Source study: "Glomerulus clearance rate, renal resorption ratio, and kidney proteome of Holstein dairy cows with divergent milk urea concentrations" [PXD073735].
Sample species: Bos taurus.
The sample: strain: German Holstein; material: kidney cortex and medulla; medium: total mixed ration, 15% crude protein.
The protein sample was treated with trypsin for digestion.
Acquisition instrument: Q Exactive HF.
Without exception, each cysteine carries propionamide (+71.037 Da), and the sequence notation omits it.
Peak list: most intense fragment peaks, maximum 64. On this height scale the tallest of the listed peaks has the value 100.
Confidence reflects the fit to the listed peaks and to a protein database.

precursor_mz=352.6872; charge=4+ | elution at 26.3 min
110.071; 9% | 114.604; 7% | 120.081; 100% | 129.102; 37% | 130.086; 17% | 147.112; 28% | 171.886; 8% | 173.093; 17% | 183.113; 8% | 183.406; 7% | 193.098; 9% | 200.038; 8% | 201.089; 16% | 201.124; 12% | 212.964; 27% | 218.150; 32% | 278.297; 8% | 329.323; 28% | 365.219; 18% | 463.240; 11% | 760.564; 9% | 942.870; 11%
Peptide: AEVKEHFTTFAK, probability 0.90
Molecular formula: C65H98N16O19
Intensity explained: 69%
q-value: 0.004
Organism: Bos taurus
Measured neutral mass: 1406.720 Da
Order taken from the database: A1-E2, V3-T9
Fragment annotation: 120.081 is immonium F | 129.102 is y1-H2O | 218.150 is y2 | 147.112 is y1 | 365.219 is y3 | 173.093 is a2 | 130.086 is y1-NH3 | 201.089 is b2 | 201.124 is y2-NH3 | 110.071 is immonium H | 183.113 is y3^2+